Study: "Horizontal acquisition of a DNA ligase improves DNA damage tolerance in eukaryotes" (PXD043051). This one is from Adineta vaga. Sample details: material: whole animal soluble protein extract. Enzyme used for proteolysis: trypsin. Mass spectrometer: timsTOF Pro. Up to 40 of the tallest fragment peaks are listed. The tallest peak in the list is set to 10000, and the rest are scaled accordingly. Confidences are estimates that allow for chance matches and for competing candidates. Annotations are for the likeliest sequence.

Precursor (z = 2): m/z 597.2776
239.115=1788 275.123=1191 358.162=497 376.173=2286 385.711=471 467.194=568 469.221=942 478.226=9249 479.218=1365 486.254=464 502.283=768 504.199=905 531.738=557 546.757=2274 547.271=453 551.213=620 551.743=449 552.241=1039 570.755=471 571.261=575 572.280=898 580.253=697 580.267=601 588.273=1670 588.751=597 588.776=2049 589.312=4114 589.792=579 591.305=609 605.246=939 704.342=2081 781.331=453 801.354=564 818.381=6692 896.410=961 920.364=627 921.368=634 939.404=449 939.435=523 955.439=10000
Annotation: 502.283 [y4], 589.312 [y5], 704.342 [y6], 818.381 [y7], 955.439 [y8], 478.226 [y8++], 546.757 [y9++], 239.115 [b2], 376.173 [b3], 605.246 [b5], 920.364 [b8], 572.280 [y5-NH3], 801.354 [y7-NH3], 469.221 [y8-H2O++], 358.162 [b3-H2O], 588.273 [prec-H2O++], 504.199 [HHND internal], 588.776 [prec-H2O++ isotope], 921.368 [b8 isotope]
Candidates, best first: {"THHNDSPMVR": "confident"}
Modifications: none
Monoisotopic mass: 1192.5407 Da
Explained intensity: 78%
Backbone bonds with an ion: 7 of 9
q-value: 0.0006
Residues the ladder does not order: P7-M8, V9-R10